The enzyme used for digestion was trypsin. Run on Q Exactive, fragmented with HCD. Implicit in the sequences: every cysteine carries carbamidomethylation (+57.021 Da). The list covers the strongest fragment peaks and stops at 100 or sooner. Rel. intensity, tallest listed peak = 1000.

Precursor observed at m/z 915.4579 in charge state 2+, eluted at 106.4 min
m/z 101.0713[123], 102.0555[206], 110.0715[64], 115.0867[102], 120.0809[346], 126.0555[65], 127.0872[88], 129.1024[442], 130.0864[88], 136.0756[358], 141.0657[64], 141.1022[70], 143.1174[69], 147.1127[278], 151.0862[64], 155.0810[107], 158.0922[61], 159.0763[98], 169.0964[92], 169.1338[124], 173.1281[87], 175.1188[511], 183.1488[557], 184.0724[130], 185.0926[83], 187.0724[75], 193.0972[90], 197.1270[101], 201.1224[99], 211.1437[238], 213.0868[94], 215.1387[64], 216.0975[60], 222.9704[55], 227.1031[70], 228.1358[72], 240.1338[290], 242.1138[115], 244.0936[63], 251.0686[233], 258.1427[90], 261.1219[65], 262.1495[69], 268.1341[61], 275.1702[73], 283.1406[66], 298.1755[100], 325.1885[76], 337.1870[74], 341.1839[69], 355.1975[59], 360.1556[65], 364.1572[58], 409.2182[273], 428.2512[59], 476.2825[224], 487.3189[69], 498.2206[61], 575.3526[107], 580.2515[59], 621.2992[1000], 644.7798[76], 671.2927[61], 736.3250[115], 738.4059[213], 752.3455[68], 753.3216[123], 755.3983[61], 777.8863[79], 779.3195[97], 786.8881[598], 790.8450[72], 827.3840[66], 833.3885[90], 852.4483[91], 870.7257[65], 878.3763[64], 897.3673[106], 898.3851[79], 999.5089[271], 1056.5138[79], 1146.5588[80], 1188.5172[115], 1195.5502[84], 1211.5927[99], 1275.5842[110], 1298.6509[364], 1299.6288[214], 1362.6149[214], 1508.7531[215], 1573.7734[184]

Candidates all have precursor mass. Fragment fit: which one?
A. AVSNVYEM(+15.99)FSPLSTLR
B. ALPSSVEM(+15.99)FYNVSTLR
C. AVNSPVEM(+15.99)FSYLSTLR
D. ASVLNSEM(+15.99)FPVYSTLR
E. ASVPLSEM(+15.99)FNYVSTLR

The answer is ASVPLSEM(+15.99)FNYVSTLR, option E.

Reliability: confident, 99%
Explained peaks:
E immonium: 102.0555
F immonium: 120.0809
Y immonium: 136.0756
b2-H2O: 141.0657
y1-NH3: 158.0922
b2: 159.0763
y1: 175.1188
b3-H2O: 240.1338
b3: 258.1427
int. PLS: 298.1755
b4-H2O: 337.1870
b4: 355.1975
y4: 476.2825
y5: 575.3526
y6: 738.4059
y13-H2O++: 777.8863
y13++: 786.8881
y7: 852.4483
y8: 999.5089
y9: 1146.5588
y10: 1275.5842
y11: 1362.6149